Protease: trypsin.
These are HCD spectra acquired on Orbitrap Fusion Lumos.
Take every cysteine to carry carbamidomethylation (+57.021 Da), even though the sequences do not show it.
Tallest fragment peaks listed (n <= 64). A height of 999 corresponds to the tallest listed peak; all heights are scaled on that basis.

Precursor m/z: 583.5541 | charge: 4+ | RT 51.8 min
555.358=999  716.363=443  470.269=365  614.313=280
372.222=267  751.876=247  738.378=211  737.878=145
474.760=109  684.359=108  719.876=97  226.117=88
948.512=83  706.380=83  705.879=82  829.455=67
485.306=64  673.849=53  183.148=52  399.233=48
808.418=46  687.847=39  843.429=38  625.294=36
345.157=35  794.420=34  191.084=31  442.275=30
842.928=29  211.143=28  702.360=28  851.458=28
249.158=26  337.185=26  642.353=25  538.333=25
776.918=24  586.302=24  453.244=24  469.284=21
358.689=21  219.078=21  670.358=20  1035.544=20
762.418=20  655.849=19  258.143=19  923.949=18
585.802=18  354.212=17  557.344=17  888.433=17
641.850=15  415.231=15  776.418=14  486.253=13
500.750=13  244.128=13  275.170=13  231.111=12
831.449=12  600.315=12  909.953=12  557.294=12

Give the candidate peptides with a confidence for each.
  TRRPEVM(ox)GGLGGFGALCALPQK | 0.99

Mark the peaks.
258.143,y2-17
275.170,y2
345.157,internal ALC
354.212,y3-18
358.689,y6^2
372.222,y3
415.231,y7^2
485.306,y4
500.750,b9^2
557.294,b10^2
585.802,b11^2
586.302,b11^2 iso1
614.313,b12^2
687.847,b13^2
751.876,b15^2
808.418,b16^2
829.455,y7
888.433,b17^2
923.949,b18^2

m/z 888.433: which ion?
m/z 888.433: b17^2, the first 17 residues (TRRPEVMGGLGGFGALC), charge 2+.